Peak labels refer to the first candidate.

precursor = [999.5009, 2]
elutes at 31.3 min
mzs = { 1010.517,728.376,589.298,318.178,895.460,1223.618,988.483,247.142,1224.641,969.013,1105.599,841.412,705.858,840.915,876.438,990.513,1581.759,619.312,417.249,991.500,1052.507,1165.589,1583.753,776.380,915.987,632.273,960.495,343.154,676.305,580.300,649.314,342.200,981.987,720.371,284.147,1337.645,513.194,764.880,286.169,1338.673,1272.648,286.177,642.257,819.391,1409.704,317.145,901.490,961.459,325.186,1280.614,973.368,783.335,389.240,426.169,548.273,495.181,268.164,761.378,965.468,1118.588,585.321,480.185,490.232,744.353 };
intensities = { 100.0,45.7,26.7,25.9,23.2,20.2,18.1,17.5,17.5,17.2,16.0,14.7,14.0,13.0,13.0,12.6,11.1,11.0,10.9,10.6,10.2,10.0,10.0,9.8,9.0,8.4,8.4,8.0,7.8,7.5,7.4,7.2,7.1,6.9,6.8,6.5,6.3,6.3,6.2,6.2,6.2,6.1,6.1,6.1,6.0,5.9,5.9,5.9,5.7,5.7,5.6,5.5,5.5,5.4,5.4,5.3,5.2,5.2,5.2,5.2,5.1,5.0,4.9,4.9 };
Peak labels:
| m/z | ion |
|---|---|
| 1010.52 | y9 |
| 728.38 | y6 |
| 589.30 | b6 |
| 318.18 | b3 |
| 895.46 | y8-H2O |
| 1223.62 | y12 |
| 988.48 | b10 |
| 247.14 | b2 |
| 841.41 | y16++ isotope |
| 840.92 | y16++ |
| 876.44 | y17++ |
| 990.51 | precursor-H2O++ |
| 1581.76 | y15 |
| 417.25 | b4 |
| 960.50 | a10 |
| 1409.70 | y13 |
Proposed sequence: FVAVGDWGGVPNAPFHTAR (prob. 0.90)
Modifications: none | Cleavages seen: 7 of 18 | Protein: Tartrate-resistant acid phosphatase type 5 (Acp5, Q05117) | Protein positions: 30-48
Probably co-isolated: YFDSFGDLSSASAIM[Oxidation]GNAK [z=2] - b4 513.19, y7 720.37, y10 965.47, y11 1052.51, y12 1165.59, y13 1280.61

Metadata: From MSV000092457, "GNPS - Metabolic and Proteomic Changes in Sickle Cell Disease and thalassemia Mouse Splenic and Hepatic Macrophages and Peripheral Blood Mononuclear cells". Sample organism: Mus musculus. Experimental condition: material: spleen macrophages; health: beta-thalassemia; genotype: Hbbth3/+ (heterozygous beta1/beta2 globin deletion). Enzymatic digestion was performed using trypsin. Acquisition instrument: timsTOF Pro 2.